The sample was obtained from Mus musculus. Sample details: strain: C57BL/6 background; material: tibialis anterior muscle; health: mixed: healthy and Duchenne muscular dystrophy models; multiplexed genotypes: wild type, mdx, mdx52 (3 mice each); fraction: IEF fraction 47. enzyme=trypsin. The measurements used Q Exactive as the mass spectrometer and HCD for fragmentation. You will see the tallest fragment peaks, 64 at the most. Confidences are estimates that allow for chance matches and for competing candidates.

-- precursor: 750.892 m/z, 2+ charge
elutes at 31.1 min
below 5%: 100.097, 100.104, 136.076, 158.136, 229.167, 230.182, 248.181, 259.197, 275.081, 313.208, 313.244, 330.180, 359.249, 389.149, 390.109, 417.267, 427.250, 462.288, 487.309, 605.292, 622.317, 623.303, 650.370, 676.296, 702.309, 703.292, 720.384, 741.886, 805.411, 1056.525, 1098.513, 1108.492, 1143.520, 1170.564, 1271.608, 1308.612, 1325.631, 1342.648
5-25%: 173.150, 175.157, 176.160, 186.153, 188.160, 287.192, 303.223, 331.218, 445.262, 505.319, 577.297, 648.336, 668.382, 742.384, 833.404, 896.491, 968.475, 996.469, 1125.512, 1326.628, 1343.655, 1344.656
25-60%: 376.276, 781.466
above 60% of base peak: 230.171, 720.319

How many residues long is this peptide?
The peptide is 8 residues long.

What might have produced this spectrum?
[TMT6plex]-TNC[Carbamidomethyl]DLYEK[TMT6plex]
How sure: confident, 99%

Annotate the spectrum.
230.171 -> whole tag; 720.319 -> b4; 376.276 -> y1; 781.466 -> y4; 505.319 -> y2; 668.382 -> y3; 331.218 -> b1; 445.262 -> b2; 303.223 -> a1; 996.469 -> b6; 833.404 -> b5; 577.297 -> a3; 968.475 -> a6; 1125.512 -> b7; 742.384 -> precursor-NH3++; 896.491 -> y5; 605.292 -> b3; 1170.564 -> y7; 703.292 -> b4-NH3; 741.886 -> precursor-H2O++; 390.109 -> int. NC[Carbamidomethyl]D; 275.081 -> int. NC[Carbamidomethyl]; 805.411 -> a5; 417.267 -> a2; 136.076 -> Imm-Y; 1056.525 -> y6; 359.249 -> y1-NH3; 389.149 -> int. C[Carbamidomethyl]DL; 702.309 -> b4-H2O; 427.250 -> b2-H2O; 1108.492 -> b7-NH3; 650.370 -> y3-H2O; 487.309 -> y2-H2O

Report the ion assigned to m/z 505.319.
The identity of the m/z 505.319 peak is y2: the last 2 residues (EK), charge 1+.